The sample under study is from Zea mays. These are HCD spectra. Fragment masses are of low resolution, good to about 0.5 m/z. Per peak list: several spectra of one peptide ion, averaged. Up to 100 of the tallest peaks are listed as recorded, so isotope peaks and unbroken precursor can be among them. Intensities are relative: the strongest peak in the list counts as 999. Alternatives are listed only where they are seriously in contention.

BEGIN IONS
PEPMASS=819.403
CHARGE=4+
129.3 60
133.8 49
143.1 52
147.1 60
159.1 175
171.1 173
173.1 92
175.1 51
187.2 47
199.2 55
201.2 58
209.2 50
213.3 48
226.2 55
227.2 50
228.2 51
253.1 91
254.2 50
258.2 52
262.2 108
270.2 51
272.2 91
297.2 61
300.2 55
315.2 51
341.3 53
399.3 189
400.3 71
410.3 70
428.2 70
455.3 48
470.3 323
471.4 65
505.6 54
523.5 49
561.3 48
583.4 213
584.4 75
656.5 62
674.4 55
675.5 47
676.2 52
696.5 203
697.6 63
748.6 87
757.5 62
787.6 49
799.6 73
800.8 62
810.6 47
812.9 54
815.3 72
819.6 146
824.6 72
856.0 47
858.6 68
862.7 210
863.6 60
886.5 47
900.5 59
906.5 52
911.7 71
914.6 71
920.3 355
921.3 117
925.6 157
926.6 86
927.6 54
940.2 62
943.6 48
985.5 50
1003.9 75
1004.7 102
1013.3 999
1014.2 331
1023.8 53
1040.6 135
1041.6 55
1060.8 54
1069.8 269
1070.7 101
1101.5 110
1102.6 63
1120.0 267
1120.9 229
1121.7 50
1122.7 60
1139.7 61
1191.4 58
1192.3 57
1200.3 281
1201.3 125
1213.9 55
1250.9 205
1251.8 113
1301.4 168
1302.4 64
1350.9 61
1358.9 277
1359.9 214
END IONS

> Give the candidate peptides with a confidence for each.
1. IGTSSIDTTC(cam)TIWDVEREAVDTQLIAHDK, 99%

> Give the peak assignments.
143.1 (a2), 147.1 (y1), 159.1 (imm W), 171.1 (b2), 262.2 (y2), 272.2 (b3), 341.3 (b4-H2O), 399.3 (y3), 400.3 (y3 M+1), 428.2 (b5-H2O), 470.3 (y4), 471.4 (y4 M+1), 583.4 (y5), 584.4 (y5 M+1), 656.5 (b7-H2O), 674.4 (b7), 696.5 (y6), 697.6 (y6 M+1), 748.6 (y13++), 824.6 (y7), 858.6 (b9-H2O), 862.7 (y15++), 920.3 (y16++), 925.6 (y8), 926.6 (y8 M+1), 1013.3 (y17++), 1040.6 (y9), 1041.6 (y9 M+1), 1069.8 (y18++), 1120.0 (y19++), 1122.7 (y10-NH3), 1139.7 (y10), 1200.3 (y20++), 1250.9 (y21++), 1301.4 (y22++), 1358.9 (y23++)

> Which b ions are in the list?
b2, b3 and b7.

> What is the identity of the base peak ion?
That's y17++ at m/z 1013.3, in other words the last 17 residues (WDVEREAVDTQLIAHDK), charge 2+.